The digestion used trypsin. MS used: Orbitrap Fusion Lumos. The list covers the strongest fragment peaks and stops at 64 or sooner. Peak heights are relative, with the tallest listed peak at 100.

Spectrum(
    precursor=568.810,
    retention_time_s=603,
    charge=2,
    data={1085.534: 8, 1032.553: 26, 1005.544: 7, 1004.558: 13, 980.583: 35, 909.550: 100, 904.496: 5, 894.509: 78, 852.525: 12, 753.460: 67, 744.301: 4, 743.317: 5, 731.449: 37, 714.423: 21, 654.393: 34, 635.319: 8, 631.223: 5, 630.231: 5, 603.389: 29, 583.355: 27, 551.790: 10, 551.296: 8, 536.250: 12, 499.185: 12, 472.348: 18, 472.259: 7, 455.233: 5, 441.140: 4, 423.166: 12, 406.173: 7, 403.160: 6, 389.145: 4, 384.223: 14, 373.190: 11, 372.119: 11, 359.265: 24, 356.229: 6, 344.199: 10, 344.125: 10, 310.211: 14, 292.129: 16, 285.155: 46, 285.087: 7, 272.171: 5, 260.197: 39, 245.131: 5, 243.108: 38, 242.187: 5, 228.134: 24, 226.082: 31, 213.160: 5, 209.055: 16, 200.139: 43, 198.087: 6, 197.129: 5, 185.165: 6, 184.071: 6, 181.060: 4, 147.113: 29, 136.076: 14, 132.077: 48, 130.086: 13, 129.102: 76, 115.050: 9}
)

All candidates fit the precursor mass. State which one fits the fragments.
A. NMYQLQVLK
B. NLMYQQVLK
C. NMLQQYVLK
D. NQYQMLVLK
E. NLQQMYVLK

D, i.e. NQYQMLVLK. Matched b and y ions by option: 3 for A, 4 for B, 3 for C, 9 for D and 4 for E.

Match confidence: 0.99
Explained peaks:
147.113	y1 +K
260.197	y2 +L
359.265	y3 +V
472.348	y4 +L
603.389	y5 +M
731.449	y6 +Q
894.509	y7 +Y
243.108	b2 +NQ
406.173	b3 +Y
129.102	y1-H2O
130.086	y1-NH3
242.187	y2-H2O
714.423	y6-NH3
1005.544	y8-NH3
226.082	b2-NH3
389.145	b3-NH3
344.199	MLV internal
373.190	QML internal
423.166	YQM internal
472.259	QMLV internal
536.250	YQML internal
136.076	Y immonium